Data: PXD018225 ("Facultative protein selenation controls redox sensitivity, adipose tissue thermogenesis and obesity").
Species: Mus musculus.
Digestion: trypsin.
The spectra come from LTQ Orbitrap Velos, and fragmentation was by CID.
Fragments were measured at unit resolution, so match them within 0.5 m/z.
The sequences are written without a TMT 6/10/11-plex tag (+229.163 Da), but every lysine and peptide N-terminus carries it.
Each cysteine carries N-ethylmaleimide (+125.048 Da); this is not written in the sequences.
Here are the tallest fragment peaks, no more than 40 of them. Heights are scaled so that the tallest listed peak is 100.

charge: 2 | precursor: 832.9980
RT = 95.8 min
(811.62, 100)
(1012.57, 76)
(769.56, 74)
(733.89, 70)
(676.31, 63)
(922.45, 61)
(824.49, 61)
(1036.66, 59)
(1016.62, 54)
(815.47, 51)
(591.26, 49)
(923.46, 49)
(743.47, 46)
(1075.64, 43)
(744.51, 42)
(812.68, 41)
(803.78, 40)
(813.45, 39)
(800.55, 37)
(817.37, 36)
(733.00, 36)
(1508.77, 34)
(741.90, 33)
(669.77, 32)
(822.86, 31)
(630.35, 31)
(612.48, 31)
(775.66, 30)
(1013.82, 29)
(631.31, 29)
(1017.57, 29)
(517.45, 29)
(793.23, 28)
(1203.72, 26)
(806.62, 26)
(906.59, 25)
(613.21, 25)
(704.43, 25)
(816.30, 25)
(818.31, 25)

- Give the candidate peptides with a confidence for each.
  TWLLSMIQSK
ID confidence: 98%

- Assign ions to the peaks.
  591.26,y3
704.43,y4
922.45,y6
517.45,b2
630.35,b3
743.47,b4
613.21,b3-NH3

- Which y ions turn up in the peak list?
  y3, y4 and y6.

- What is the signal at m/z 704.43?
  m/z 704.43 is due to y4, that is, the last 4 residues (IQSK), charge 1+.